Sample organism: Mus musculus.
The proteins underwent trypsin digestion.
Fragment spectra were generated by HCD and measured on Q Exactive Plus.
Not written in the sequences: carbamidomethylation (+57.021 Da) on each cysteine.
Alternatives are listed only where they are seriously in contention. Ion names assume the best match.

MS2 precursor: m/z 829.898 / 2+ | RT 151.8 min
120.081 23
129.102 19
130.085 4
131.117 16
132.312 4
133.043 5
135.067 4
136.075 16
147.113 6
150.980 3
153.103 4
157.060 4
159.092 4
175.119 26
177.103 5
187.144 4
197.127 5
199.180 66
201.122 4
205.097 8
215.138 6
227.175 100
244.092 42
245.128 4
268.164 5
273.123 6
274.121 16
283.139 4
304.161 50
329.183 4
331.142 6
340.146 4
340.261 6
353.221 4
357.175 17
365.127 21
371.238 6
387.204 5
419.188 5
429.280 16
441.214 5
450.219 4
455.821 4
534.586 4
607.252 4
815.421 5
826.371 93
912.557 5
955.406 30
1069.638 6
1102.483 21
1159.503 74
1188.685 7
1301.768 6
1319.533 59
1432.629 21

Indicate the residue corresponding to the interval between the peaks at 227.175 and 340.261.
A difference of 113.086 is observed; it matches leucine or isoleucine (L/I), residue mass 113.084.

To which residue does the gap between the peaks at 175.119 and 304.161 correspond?
That is a gap of 129.042, so it matches glutamate (E) (residue mass 129.043).

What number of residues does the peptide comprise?
Length: 13 residues.

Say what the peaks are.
{"y_1": 175.12, "y_2": 304.16, "y_3": 419.19, "y_6": 826.37, "y_7": 955.41, "y_8": 1102.48, "y_9": 1159.50, "y_10": 1319.53, "y_11": 1432.63, "b_2": 227.18, "b_3": 340.26, "a_2": 199.18, "internal GF-CO": 177.10, "internal GF": 205.10, "internal PF": 245.13, "internal LC": 274.12, "internal LCG": 331.14, "internal CGF": 365.13, "internal LLC": 387.20, "imm. F": 120.08, "imm. C(cam)": 133.04, "imm. Y": 136.08}

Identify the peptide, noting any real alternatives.
ILLCGFEPFYDER [firm, 99%]

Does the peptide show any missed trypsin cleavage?
No.

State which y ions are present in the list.
y1, y2, y3, y6, y7, y8, y9, y10 and y11.